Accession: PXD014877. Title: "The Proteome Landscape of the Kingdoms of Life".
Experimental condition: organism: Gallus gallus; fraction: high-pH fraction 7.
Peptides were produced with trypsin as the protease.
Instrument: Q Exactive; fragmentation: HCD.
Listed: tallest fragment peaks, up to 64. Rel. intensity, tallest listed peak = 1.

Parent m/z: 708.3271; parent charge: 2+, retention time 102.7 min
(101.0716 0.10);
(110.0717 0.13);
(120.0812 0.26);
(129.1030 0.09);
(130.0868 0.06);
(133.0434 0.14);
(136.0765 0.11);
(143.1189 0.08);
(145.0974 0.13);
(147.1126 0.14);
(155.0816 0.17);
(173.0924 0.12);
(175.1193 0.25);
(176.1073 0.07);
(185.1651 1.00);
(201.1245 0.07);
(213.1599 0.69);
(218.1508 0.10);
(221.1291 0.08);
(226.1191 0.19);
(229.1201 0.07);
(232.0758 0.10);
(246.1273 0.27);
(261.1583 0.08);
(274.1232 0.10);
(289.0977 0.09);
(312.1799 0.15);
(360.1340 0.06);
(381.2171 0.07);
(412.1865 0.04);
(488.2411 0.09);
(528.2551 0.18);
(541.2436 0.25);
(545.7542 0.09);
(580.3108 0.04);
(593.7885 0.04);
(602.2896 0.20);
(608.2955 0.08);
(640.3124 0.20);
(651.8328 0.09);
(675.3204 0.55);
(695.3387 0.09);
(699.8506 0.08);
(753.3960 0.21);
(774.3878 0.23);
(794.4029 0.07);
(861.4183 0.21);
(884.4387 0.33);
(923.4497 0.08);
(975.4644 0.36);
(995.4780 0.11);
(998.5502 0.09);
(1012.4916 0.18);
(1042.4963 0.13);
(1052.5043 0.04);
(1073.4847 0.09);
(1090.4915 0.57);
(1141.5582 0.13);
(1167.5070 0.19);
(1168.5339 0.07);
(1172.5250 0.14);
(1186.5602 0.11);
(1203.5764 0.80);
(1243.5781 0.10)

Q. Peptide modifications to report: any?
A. Yes. Reportable: carbamidomethylation on C4 and carbamidomethylation on C9.

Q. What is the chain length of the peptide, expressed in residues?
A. It has 12 residues.

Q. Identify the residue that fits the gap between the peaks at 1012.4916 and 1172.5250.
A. Spacing 160.0334 -> cysteine (C) with carbamidomethylation, residue mass 160.0306.

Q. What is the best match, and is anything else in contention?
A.
1. ATAC[+57.0215]QMLVC[+57.0215]YAK	99%

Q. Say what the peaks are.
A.
ion	m/z
y1	147.1126
y2	218.1508
y3	381.2171
y4	541.2436
y5	640.3124
y6	753.3960
y7	884.4387
y8	1012.4916
y9	1172.5250
b2	173.0924
y1-H2O	129.1030
y1-NH3	130.0868
y2-NH3	201.1245
y8-NH3	995.4780
b2-H2O	155.0816
b3-H2O	226.1191
a2	145.0974
AC[+57.0215]Q internal	360.1340
imm. Q	101.0716
imm. C(cam)	133.0434
imm. Y	136.0765

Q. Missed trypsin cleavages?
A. Zero.